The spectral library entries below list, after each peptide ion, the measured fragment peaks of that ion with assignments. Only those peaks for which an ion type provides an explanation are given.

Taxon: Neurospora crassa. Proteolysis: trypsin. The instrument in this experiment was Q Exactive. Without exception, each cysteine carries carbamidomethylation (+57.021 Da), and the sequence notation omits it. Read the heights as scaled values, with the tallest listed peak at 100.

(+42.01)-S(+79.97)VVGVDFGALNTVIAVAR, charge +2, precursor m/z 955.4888
120.081	100	imm F
175.119	39	y1
183.113	54	int TV-H2O
201.123	11	int TV
211.108	91	b2-H3PO4
246.156	17	y2
310.177	43	b3-H3PO4
367.199	95	b4-H3PO4
371.194	12	int VGVD
416.264	15	y4
466.269	11	b5-H3PO4
529.346	9	y5
581.294	24	b6-H3PO4
843.509	17	y8
1027.625	11	y10
1084.649	33	y11
1231.716	18	y12
1346.751	31	y13
How sure: 0.99